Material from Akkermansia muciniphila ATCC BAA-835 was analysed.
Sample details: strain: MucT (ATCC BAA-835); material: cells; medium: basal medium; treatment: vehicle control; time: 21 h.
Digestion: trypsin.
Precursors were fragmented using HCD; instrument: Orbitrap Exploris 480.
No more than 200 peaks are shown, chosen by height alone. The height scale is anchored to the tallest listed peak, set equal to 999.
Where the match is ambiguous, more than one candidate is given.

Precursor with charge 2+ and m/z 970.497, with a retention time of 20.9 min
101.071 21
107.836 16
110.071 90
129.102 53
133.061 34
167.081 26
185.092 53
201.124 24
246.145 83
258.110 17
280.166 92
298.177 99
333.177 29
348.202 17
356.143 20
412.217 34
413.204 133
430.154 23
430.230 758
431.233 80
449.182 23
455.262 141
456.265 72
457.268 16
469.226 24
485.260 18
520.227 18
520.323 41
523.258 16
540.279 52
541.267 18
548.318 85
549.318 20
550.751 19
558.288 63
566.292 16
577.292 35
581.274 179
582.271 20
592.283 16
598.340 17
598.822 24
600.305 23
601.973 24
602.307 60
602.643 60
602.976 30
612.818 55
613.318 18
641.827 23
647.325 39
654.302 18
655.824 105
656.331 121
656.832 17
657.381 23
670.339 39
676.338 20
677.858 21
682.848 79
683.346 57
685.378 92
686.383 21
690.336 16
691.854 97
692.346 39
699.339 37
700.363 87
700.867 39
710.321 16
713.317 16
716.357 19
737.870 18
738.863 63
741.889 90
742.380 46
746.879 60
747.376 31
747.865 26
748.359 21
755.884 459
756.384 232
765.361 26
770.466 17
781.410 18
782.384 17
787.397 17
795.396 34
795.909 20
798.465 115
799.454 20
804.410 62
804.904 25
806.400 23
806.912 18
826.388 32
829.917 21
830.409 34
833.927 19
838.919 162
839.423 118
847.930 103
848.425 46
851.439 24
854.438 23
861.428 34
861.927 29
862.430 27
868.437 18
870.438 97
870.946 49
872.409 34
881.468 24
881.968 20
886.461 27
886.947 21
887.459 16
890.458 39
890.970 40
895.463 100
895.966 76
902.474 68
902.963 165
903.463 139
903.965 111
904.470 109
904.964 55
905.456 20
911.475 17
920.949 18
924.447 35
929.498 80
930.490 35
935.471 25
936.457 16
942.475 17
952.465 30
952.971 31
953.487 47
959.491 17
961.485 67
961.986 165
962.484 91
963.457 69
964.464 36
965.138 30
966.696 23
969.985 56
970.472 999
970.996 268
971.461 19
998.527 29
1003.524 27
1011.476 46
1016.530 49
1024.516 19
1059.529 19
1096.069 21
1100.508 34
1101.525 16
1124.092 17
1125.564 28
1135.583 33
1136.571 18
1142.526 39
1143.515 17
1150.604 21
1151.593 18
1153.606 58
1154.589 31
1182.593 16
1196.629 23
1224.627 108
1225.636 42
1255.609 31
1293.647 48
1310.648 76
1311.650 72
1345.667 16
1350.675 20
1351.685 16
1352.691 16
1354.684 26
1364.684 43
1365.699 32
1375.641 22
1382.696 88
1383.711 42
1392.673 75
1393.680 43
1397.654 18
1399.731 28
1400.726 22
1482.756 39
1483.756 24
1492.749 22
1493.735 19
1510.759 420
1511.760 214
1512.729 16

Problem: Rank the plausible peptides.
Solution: LSPLHHIMSHASAQPSLN
Estimated confidence: 0.99

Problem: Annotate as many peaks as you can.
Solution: Imm-Q = 101.071; Imm-H = 110.071; y1 = 133.061; int(SP-H2O) = 167.081; int(SP) = 185.092; b2 = 201.124; y2 = 246.145; b3-H2O = 280.166; b3 = 298.177; y3 = 333.177; int(PLH) = 348.202; y4-H2O = 412.217; y4-NH3 = 413.204; y4 = 430.230; y4 13C = 431.233; int(HIMS) = 469.226; int(PLHH) = 485.260; a5 = 520.323; y5-H2O = 540.279; y5-NH3 = 541.267; b5 = 548.318; b5 13C = 549.318; y5 = 558.288; b10++ = 577.292; b11++ = 612.818; b11++ 13C = 613.318; b12-H2O++ = 647.325; b12++ = 656.331; b12++ 13C = 656.832; a6 = 657.381; b13-H2O++ = 682.848; b13-H2O++ 13C = 683.346; b6 = 685.378; b6 13C = 686.383; b13++ = 691.854; y7-NH3 = 699.339; y7 = 716.357; b14-H2O++ = 746.879; b14-H2O++ 13C = 747.376; b14++ = 755.884; b14++ 13C = 756.384; y14++ = 765.361; a7 = 770.466; y8 = 787.397; b15-H2O++ = 795.396; b7 = 798.465; b15++ = 804.410; b16-H2O++ = 838.919; b16-H2O++ 13C = 839.423; b16++ = 847.930; b16++ 13C = 848.425; y16-H2O++ = 861.428; y16-H2O++ 13C = 861.927; y16-H2O++ 13C2 = 862.430; y16++ = 870.438; y16++ 13C = 870.946; b17-H2O++ = 895.463; b17-H2O++ 13C = 895.966; y9 = 924.447; b8 = 929.498; p-H2O++ = 961.485; p-NH3++ = 961.986; p-NH3++ 13C = 962.484; b9-H2O = 998.527; y10 = 1011.476; b9 = 1016.530; b10-H2O = 1135.583; y11 = 1142.526; b10 = 1153.606; a11 = 1196.629; b11 = 1224.627; b11 13C = 1225.636; y12 = 1255.609; b12-H2O = 1293.647; b13-H2O = 1364.684; b13-H2O 13C = 1365.699; y13-NH3 = 1375.641; b13 = 1382.696; b13 13C = 1383.711; y13 = 1392.673; y13 13C = 1393.680; a14 = 1482.756; a14 13C = 1483.756; b14-H2O = 1492.749; b14 = 1510.759; b14 13C = 1511.760